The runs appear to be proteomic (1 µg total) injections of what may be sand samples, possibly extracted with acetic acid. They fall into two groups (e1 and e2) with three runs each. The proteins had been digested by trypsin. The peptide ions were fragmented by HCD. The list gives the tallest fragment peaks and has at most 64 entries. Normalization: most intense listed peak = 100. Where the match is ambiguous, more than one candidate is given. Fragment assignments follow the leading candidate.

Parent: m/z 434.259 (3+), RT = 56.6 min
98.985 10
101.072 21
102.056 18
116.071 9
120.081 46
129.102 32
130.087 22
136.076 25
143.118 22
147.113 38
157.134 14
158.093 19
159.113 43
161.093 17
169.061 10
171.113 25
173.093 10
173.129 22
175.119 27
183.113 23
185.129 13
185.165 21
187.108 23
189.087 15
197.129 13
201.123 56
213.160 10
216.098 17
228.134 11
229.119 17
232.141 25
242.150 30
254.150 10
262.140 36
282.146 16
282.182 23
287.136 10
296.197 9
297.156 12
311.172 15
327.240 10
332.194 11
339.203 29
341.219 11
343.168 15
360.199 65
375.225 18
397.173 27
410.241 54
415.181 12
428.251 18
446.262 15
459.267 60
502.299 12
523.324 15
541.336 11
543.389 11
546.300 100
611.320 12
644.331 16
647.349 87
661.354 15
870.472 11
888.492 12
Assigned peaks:
101.072 imm. Q
158.093 y1-NH3
173.129 a2
175.119 y1
183.113 b2-H2O
201.123 b2
232.141 y2
242.150 LGA internal
282.182 b3-H2O
341.219 VLGA internal
360.199 y3
428.251 prec-H2O 3+
459.267 y4
523.324 b6-H2O
541.336 b6
546.300 y5
647.349 y6
888.492 y9
Best candidate: LSVLGAITSVQGR
Posterior probability: 0.99
Modified residues: none
Chemical formula: C56H101N17O18
Matched intensity: 42%
Backbone bonds with an ion: 9 of 12
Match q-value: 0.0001
Observed mass: 1299.755 Da
Stretches of unproven order: L1-S2, V3-L4, G5-A6